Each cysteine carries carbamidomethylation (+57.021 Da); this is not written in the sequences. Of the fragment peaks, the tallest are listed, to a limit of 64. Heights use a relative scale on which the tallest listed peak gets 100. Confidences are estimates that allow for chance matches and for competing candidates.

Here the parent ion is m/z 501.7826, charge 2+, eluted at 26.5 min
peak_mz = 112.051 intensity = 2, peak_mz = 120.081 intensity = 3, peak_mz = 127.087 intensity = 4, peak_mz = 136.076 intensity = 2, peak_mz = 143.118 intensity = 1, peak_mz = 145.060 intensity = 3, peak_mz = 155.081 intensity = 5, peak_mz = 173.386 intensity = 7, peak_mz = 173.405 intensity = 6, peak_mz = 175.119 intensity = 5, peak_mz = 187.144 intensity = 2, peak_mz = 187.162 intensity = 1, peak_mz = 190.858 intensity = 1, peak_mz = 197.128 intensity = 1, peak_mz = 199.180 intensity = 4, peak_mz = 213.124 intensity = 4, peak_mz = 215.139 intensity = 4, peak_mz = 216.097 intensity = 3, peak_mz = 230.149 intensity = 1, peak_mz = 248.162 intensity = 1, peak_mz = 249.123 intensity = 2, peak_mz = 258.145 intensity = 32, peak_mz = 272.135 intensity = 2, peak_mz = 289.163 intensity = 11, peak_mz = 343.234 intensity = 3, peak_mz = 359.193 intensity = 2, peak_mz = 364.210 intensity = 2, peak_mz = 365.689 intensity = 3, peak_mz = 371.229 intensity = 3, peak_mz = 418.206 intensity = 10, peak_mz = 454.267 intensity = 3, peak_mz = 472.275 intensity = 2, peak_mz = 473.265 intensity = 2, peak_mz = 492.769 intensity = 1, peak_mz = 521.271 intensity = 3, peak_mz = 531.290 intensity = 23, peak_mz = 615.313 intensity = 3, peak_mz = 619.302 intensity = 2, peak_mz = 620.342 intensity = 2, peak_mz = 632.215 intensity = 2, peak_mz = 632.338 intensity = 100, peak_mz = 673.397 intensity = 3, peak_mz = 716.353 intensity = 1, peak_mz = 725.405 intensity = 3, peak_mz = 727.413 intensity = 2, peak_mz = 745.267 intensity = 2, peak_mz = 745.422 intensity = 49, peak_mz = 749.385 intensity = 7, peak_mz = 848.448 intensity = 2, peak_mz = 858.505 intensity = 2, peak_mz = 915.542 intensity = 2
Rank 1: SGLITIENR
Reliability: 0.99
Mods: none | Calculated mass: 1001.5506 Da | Source protein: ATP-dependent zinc metalloprotease FtsH (ftsH2, A0A0D8FQF6) | Protein's organism: Ferrimicrobium acidiphilum
Annotated peaks: {"632.338": "y5+", "745.422": "y6+", "258.145": "b3+", "531.290": "y4+", "289.163": "y2+", "418.206": "y3+", "175.119": "y1+", "215.139": "internal IT", "343.234": "a4+", "454.267": "b5-H2O+", "145.060": "b2+", "371.229": "b4+", "615.313": "y5-NH3+", "187.144": "internal IT-CO", "727.413": "y6-H2O+", "272.135": "y2-NH3+", "472.275": "b5+", "858.505": "y7+", "364.210": "y6-H2O++", "230.149": "a3+", "197.128": "internal IT-H2O"}

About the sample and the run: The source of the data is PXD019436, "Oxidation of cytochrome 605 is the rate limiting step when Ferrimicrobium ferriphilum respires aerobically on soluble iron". The origin of the sample is Ferrimicrobium acidiphilum DSM 19497. Recorded for this sample: run type: fraction series; strain: DSM 19497; material: cells; fraction: basic reverse phase fraction 07. Peptides were generated by digestion with trypsin. Mass spectrometer Orbitrap Fusion, fragmentation HCD.